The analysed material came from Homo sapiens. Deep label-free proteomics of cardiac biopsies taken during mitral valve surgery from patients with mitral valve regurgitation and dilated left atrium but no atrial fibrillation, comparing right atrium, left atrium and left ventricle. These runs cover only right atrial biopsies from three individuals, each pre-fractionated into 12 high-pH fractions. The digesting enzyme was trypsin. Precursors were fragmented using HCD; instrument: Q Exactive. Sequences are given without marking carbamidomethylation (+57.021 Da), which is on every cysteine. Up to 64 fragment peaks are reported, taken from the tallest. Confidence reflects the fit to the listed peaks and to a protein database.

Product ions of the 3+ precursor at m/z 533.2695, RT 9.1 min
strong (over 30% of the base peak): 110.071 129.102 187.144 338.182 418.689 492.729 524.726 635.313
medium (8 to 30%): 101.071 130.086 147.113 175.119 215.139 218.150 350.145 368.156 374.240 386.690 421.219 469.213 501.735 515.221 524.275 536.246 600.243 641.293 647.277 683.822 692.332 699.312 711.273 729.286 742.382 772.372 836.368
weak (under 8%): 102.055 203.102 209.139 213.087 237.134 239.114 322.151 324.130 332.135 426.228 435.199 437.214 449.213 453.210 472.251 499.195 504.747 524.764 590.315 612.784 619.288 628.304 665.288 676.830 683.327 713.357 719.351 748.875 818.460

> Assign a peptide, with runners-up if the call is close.
TLQNREHETN[+0.9840]GVAK
Certainty: fairly high
Runners-up: none in contention

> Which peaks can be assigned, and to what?
187.144 -> a2 | 129.102 -> y1-H2O | 110.071 -> H immonium | 350.145 -> internal HET-H2O | 692.332 -> y12++ | 641.293 -> b11++ | 147.113 -> y1 | 368.156 -> internal HET | 130.086 -> y1-NH3 | 218.150 -> y2 | 683.822 -> y12-NH3++ | 742.382 -> b6 | 101.071 -> Q immonium | 215.139 -> b2 | 374.240 -> y4 | 590.315 -> y6 | 628.304 -> y11++ | 683.327 -> y12-H2O++ | 719.351 -> y7 | 612.784 -> b10++ | 748.875 -> y13++ | 504.747 -> b8++ | 102.055 -> E immonium

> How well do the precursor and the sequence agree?
+0.7 ppm, based on a calculated m/z of 533.2691.

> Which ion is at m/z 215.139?
The annotation at m/z 215.139 is b2, which stands for the first 2 residues (TL), charge 1+.

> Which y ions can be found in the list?
y1, y2, y4, y6, y7, y11, y12 and y13.